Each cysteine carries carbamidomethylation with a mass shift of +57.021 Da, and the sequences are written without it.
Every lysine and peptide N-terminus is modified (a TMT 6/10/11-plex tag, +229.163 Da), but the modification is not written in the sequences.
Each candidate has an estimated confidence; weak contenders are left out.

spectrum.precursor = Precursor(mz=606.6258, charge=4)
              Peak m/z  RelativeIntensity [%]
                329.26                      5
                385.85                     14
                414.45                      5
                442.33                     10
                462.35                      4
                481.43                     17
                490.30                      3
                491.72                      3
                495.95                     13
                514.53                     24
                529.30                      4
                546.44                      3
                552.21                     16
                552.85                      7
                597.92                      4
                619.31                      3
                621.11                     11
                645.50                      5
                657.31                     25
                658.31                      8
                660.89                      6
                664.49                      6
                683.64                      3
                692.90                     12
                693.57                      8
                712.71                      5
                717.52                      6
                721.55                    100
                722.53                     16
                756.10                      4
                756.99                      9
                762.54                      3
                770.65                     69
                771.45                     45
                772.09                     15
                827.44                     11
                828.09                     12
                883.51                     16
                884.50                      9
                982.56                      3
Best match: GLEQLLVGGSHLKE(me)NK
Estimated confidence: strong, 90%
Modifications: methylation on E14
Calculated mass: 2422.4516 Da
Precursor mass error: +9.3 ppm
Bond coverage: 11 of 15
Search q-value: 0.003
Taxon: Homo sapiens
Matched peaks: 385.85 b5++; 442.33 b6++; 481.43 y9+++; 490.30 y2; 495.95 y4++; 514.53 y10+++; 529.30 b3; 552.21 y11+++ or y5++; 621.11 y6++; 657.31 b4; 658.31 b4 M+1; 660.89 b11++; 664.49 y7++; 692.90 y8++; 717.52 b12++; 721.55 y9++; 770.65 b5 or y10++; 827.44 y11++; 883.51 b6; 884.50 b6 M+1; 982.56 b7

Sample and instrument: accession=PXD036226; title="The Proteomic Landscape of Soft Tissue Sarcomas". Biological source: Homo sapiens. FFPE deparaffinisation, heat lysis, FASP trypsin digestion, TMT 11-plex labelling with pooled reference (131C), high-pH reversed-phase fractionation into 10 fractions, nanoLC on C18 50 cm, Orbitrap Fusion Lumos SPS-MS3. Sample details: material: formalin-fixed paraffin-embedded tumour tissue; clinical group: soft tissue sarcoma; mixed: 10 sarcoma patient samples plus pooled reference; fraction: high-pH fraction 04. enzyme=trypsin. Which instrument and fragmentation? Orbitrap Fusion Lumos and CID. Fragment masses are of low resolution, good to about 0.5 m/z.